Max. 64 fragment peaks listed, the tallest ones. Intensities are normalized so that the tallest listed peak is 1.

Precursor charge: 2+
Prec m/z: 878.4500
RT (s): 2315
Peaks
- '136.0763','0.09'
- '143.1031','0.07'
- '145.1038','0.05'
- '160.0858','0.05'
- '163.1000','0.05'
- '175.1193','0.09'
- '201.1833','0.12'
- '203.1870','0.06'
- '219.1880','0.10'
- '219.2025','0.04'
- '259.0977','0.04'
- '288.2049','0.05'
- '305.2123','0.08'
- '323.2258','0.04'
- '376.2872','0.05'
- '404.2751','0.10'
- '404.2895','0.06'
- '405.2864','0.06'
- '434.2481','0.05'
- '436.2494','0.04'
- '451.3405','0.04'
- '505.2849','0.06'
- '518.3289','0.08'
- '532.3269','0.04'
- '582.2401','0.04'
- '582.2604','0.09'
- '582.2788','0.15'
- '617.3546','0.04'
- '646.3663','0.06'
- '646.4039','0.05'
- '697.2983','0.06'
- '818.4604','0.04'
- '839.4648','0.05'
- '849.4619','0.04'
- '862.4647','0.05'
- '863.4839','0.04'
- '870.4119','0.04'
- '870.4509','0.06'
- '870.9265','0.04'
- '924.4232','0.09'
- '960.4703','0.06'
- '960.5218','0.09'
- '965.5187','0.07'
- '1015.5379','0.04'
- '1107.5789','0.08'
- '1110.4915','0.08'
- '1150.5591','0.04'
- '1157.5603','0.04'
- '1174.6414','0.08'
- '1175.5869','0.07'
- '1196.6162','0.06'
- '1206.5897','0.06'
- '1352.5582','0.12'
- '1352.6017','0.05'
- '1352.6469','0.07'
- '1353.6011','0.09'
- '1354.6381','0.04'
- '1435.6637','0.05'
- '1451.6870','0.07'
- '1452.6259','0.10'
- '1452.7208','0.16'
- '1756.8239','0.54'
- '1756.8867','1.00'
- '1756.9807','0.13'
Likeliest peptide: [iTRAQ8plex]-VNQWNLDFMER
Chance of being right: 0.99
Modifications: an iTRAQ 8-plex tag on the N-terminus
Monoisotopic mass: 1754.8717 Da
Explained intensity: 17%
Backbone bonds with an ion: 8 of 10
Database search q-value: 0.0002
Protein match: Phospho-2-dehydro-3-deoxyheptonate aldolase (Ahy_B10g101234, A0A444WYX2)
Residues: 233-243
Neutral mass: 1754.885 Da
Annotated peaks: 1452.7208 [b9] | 582.2788 [y4] | 404.2751 [b1] | 924.4232 [y7] | 175.1193 [y1] | 1110.4915 [y8] | 518.3289 [b2] | 305.2123 [whole tag] | 697.2983 [y5] | 376.2872 [a1] | 1352.6017 [y10]

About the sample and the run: The sample material stems from Arachis hypogaea. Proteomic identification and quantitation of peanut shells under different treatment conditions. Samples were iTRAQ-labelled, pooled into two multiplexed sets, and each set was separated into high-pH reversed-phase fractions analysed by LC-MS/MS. Sample details: run type: fraction series; material: shell; extract: high-pH reversed-phase peptide fraction; itraq channels: mixed treatment conditions. Proteolytic enzyme: trypsin. The experiment used TripleTOF 5600 as its mass spectrometer.